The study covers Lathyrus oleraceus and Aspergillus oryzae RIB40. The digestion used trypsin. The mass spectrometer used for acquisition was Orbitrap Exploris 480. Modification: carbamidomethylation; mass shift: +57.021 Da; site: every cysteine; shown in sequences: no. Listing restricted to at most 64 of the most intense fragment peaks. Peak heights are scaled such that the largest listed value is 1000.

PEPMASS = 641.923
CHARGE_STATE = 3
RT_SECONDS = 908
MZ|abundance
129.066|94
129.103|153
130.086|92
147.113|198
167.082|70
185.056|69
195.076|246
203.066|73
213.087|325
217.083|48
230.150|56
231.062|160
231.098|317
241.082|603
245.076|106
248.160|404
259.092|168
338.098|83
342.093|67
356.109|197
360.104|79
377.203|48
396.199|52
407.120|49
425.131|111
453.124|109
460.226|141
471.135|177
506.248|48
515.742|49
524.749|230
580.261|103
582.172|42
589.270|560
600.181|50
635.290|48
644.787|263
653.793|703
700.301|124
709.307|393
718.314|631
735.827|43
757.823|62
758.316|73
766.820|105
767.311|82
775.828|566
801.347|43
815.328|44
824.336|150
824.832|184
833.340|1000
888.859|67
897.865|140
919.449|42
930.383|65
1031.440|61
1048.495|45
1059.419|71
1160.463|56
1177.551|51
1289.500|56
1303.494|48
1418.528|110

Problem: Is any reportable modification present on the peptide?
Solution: None to report.

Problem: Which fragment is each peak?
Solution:
147.113,y1
248.160,y2
377.203,y3
506.248,y4
635.290,y5
396.199,y6 2+
919.449,y7
460.226,y7 2+
1048.495,y8
524.749,y8 2+
589.270,y9 2+
653.793,y10 2+
718.314,y11 2+
775.828,y12 2+
833.340,y13 2+
897.865,y14 2+
259.092,b2
1418.528,b11
129.103,y1-H2O
130.086,y1-NH3
230.150,y2-H2O
515.742,y8-H2O 2+
580.261,y9-H2O 2+
644.787,y10-H2O 2+
709.307,y11-H2O 2+
766.820,y12-H2O 2+
767.311,y12-NH3 2+
824.336,y13-H2O 2+
824.832,y13-NH3 2+
888.859,y14-H2O 2+
241.082,b2-H2O
356.109,b3-H2O
471.135,b4-H2O
600.181,b5-H2O
231.098,a2
203.066,internal-DD-CO
217.083,internal-ED-CO
231.062,internal-DD
245.076,internal-ED
342.093,internal-EDD-H2O
360.104,internal-EDD

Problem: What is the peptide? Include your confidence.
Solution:
* EEDDEEEEQREEETK (confidence 0.99)

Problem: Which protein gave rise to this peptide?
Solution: Provicilin (P02855, Pisum sativum), residues 147 to 161 (other genes whose proteins hold it: 4).

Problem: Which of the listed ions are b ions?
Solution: b2 and b11.